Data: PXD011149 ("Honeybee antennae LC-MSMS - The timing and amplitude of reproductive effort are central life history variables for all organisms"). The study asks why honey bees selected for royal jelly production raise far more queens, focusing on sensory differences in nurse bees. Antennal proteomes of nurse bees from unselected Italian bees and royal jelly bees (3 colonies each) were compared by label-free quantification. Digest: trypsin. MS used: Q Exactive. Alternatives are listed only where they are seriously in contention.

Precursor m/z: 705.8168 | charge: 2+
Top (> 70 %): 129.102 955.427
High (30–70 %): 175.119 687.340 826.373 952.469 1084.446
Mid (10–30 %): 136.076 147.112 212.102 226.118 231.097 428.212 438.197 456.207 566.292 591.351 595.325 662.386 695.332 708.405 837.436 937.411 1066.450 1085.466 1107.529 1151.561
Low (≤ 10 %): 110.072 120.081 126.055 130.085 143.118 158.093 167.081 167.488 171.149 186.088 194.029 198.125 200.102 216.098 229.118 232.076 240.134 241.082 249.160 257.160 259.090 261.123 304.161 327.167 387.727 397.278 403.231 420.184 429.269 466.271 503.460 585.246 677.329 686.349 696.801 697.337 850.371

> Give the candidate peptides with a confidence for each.
[-17.0265]-QSKEEMEYVER, 99%

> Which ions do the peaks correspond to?
Imm-Y (136.076) | y1-NH3 (158.093) | y1 (175.119) | internal VE (229.118) | internal EE-CO (231.097) | internal EE-H2O (241.082) | internal EE (259.090) | y2 (304.161) | b3 (327.167) | y3 (403.231) | a4 (428.212) | b4-H2O (438.197) | b4 (456.207) | y4 (566.292) | b5 (585.246) | y5-H2O (677.329) | y5 (695.332) | prec-H2O++ (696.801) | y6 (826.373) | y7-H2O (937.411) | y7 (955.427) | y8-H2O (1066.450) | y8 (1084.446)

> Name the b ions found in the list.
b3, b4 and b5.